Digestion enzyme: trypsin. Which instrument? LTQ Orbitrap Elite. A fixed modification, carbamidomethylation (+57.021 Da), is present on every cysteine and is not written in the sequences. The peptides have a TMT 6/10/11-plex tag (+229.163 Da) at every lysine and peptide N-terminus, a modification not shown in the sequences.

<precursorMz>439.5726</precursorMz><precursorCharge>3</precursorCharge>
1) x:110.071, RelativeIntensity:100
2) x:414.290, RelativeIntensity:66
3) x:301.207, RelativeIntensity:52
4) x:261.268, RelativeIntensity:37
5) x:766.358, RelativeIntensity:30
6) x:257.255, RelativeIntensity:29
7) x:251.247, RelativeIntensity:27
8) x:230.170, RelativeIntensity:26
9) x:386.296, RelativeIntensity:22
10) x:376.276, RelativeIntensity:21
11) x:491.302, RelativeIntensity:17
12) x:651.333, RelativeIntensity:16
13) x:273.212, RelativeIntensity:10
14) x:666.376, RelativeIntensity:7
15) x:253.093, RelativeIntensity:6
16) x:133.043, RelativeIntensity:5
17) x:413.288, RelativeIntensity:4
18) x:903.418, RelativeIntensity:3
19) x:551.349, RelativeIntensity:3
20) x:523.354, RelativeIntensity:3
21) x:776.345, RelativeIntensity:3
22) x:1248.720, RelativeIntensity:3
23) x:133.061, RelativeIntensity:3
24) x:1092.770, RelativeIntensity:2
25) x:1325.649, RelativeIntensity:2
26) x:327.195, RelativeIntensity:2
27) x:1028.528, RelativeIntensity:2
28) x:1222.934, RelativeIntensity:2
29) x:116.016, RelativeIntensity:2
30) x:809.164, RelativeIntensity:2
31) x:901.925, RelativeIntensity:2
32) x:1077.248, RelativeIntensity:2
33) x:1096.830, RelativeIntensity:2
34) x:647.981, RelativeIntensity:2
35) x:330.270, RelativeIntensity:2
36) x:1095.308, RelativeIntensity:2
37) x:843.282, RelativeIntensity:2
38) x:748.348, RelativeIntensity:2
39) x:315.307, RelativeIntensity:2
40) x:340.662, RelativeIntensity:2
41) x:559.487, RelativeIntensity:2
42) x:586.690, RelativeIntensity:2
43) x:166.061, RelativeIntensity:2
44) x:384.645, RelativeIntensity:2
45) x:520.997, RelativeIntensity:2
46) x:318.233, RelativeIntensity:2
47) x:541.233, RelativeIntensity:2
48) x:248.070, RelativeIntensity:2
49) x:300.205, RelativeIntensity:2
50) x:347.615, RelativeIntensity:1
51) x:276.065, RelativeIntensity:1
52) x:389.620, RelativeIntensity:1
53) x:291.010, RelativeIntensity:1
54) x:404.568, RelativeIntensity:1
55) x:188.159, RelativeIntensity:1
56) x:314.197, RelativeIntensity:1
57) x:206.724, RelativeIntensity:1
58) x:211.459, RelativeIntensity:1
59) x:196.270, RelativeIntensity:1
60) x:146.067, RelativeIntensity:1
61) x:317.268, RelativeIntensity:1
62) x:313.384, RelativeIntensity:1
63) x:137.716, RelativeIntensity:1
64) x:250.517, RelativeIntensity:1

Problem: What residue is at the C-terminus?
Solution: Residue: lysine (K).

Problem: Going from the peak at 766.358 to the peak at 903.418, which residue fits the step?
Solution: The residue matching the gap of 137.060 is histidine (H), residue mass 137.059.

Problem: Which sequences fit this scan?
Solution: AIHDCDK
Reliability: 99%
Alternatives: none found

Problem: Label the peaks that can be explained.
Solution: imm. H = 110.071; imm. C(cam) = 133.043; cleaved tag = 230.170; int. DC-CO = 248.070; int. HD = 253.093; a1 = 273.212; int. DC = 276.065; b1 = 301.207; y1 = 376.276; a2 = 386.296; b2 = 414.290; y2 = 491.302; a3 = 523.354; b3 = 551.349; y3 = 651.333; b4 = 666.376; y4-H2O = 748.348; y4 = 766.358; y5 = 903.418

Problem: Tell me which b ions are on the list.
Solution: b1, b2, b3 and b4.

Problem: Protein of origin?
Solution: Suppressor of tumorigenicity protein 13 (MGAL_10B089954, A0A8B6DGK3), residues 168 to 174.

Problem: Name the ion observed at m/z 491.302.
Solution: The peak at m/z 491.302 is assigned to y2, which represents the last 2 residues (DK), charge 1+.